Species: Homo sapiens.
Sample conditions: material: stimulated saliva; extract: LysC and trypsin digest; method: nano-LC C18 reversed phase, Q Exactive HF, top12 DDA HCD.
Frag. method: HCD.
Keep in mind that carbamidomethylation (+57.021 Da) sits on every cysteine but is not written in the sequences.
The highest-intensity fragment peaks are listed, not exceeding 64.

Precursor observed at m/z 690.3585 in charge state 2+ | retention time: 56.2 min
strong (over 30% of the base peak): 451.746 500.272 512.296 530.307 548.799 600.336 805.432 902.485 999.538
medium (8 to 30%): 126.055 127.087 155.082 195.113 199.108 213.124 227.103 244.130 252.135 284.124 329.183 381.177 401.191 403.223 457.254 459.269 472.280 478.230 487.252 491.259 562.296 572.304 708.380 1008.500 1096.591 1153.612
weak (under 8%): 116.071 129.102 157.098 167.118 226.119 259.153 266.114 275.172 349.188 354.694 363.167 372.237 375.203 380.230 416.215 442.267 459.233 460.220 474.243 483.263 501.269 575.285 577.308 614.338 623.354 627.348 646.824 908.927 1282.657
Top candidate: PQ(deam)GPPPPPQGGRPP, probability 0.99
Error: +2.2 ppm
Explained intensity: 55%
Bond coverage: 10 of 13
Source protein: Basic salivary proline-rich protein 4 (PRB4, P10163)
Location: 287-300
Observed mass: 1378.702 Da
Order not fixed by the main ion series: P8-Q9, G10-R12
What each peak is:
m/z 999.538: y10+
m/z 902.485: y9+
m/z 500.272: y10++
m/z 805.432: y8+
m/z 548.799: y11++
m/z 451.746: y9++
m/z 155.082: int GP
m/z 1153.612: y12+
m/z 127.087: int GP-CO
m/z 284.124: b3+
m/z 708.380: y7+
m/z 199.108: a2+
m/z 403.223: y8++
m/z 195.113: y2-H2O+
m/z 227.103: b2+
m/z 252.135: int GPP
m/z 381.177: b4+
m/z 213.124: y2+
m/z 1096.591: y11+
m/z 478.230: b5+
m/z 483.263: y5+
m/z 266.114: b3-H2O+
m/z 577.308: y12++
m/z 226.119: int PQ
m/z 1282.657: y13+
m/z 349.188: int GPPP
m/z 116.071: y1+
m/z 460.220: b5-H2O+
m/z 363.167: b4-H2O+
m/z 354.694: y7++
m/z 575.285: b6+